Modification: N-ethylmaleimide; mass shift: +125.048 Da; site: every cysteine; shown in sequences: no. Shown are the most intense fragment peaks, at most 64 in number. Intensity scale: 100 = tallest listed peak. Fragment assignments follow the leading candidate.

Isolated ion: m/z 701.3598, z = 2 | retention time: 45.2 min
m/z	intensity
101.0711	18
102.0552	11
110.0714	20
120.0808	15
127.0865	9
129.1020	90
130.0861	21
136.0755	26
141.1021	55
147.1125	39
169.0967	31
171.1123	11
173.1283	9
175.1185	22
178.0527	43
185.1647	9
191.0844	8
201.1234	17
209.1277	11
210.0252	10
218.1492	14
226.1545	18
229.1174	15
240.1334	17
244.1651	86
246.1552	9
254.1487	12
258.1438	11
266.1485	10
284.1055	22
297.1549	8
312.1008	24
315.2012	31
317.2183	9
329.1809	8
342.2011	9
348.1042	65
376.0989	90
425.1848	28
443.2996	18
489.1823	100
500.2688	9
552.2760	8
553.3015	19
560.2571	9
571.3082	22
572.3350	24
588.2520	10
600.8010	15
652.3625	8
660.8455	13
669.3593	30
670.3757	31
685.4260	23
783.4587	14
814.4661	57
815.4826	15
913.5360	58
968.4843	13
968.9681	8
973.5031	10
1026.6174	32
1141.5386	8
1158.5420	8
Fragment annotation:
m/z 147.1125: y1
m/z 244.1651: y2
m/z 315.2012: y3
m/z 443.2996: y4
m/z 572.3350: y5
m/z 685.4260: y6
m/z 814.4661: y7
m/z 913.5360: y8
m/z 1026.6174: y9
m/z 376.0989: b2
m/z 489.1823: b3
m/z 588.2520: b4
m/z 1158.5420: b9
m/z 129.1020: y1-H2O
m/z 130.0861: y1-NH3
m/z 226.1545: y2-H2O
m/z 312.1008: b2-CH4SO
m/z 425.1848: b3-CH4SO
m/z 348.1042: a2
m/z 560.2571: a4
m/z 669.3593: precursor-CH4SO^2
m/z 141.1021: int(AP-CO)
m/z 169.0967: int(AP)
m/z 201.1234: int(VE-CO)
m/z 229.1174: int(VE)
m/z 240.1334: int(EK-H2O)
m/z 258.1438: int(EK)
m/z 329.1809: int(EKA)
m/z 342.2011: int(LVE)
m/z 500.2688: int(EIEK)
m/z 102.0552: E immonium
Candidates:
1. M[Oxidation]CLVEIEKAPK, probability 99%
Molecular formula: C61H104N14O19S2 | Calculated monoisotopic mass: 1400.7044 Da | Mass error: +0.5 ppm | Protein: NADH-ubiquinone oxidoreductase 75 kDa subunit, mitochondrial (Ndufs1, Q66HF1) | Taxon: Rattus norvegicus | Measured neutral mass: 1400.705 Da | Residues whose order the peaks leave open: M1-C2

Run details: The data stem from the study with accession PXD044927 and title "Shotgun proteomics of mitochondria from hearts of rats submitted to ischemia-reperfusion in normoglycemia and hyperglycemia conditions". The analysed material came from Rattus norvegicus. Study of how hyperglycemia affects heart sensitivity to ischemia-reperfusion. Isolated rat hearts were perfused ex vivo with normoglycemic or hyperglycemic Krebs-Henseleit buffer and submitted to ischemia-reperfusion, and cardiac mitochondria were analysed by label-free shotgun proteomics. Digestion was done with trypsin. Measurements were performed with Q Exactive HF as the instrument.